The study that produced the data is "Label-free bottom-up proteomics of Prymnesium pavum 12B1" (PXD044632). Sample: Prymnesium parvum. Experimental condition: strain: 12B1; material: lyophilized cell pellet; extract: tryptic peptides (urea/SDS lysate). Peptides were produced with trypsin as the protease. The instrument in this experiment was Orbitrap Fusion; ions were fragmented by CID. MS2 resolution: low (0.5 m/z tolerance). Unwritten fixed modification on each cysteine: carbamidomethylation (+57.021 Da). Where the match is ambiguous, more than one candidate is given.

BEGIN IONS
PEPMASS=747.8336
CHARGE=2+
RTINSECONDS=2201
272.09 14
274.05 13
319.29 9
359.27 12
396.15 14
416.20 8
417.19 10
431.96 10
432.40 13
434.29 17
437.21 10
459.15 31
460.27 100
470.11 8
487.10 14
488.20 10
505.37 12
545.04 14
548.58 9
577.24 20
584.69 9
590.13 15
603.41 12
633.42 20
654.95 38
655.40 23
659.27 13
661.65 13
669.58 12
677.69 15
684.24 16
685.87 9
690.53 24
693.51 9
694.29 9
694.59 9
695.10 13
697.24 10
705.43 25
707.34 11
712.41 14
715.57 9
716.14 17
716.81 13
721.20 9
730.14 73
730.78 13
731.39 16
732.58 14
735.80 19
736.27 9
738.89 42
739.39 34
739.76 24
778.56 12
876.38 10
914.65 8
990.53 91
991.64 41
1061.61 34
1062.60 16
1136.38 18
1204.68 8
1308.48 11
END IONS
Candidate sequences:
#1 SVSCAPSTQSMSPR | firm, 99%
Mods: only the fixed ones; Elemental formula: C58H99N19O23S2; Calculated monoisotopic mass: 1493.6603 Da; Explained intensity: 35%; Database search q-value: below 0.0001; Protein match: Procollagen-proline 4-dioxygenase (AB1Y20_015952, A0AB34K1Z9); Location: 352-365; Species: Prymnesium parvum; Residues the ladder does not order: S1-V2, P6-T8, S10-M11, P13-R14
Ions assigned:
272.09,y2
274.05,b3
359.27,y3
416.20,b4-H2O
434.29,b4
487.10,b5-H2O or y9-H2O++
505.37,b5
577.24,y5
654.95,y12++
705.43,y6
738.89,precursor-H2O++
990.53,y9
991.64,y9 isotope
1061.61,y10
1062.60,y10 isotope
1136.38,b11
1308.48,y12